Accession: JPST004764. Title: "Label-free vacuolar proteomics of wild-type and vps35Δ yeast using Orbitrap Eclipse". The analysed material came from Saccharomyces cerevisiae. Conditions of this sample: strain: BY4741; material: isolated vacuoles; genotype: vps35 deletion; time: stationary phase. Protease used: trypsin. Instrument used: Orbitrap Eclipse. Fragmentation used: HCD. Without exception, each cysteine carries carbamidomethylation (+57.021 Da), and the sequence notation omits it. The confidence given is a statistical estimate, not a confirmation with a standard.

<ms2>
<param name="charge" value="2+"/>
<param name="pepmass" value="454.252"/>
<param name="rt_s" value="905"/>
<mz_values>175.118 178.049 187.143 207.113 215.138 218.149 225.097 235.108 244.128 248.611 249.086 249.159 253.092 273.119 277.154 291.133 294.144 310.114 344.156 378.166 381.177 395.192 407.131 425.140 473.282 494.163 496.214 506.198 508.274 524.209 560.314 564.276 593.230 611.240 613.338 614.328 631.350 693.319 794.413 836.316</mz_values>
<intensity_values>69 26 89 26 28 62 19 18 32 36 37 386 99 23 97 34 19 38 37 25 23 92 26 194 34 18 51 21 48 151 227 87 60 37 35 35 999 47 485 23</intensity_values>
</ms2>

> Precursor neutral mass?
906.489 Da = 2 × (m/z − 1.00728).

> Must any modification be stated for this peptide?
No, there is none to report.

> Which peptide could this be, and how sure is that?
IYASNAIR, 0.99

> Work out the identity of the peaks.
y1: 175.118
int YA-CO: 207.113
int YA: 235.108
a2: 249.159
int ASN: 273.119
b2: 277.154
int ASNA: 344.156
y4: 473.282
y5: 560.314
y6-H2O: 613.338
y6-NH3: 614.328
y6: 631.350
y7: 794.413

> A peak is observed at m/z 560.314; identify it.
The peak at m/z 560.314 comes from y5, that is, the last 5 residues (SNAIR), charge 1+.

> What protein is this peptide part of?
Vacuolar protein-sorting-associated protein 46 (DID2, P69771), residues 54 to 61.

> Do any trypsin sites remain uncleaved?
None present.

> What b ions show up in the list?
b2.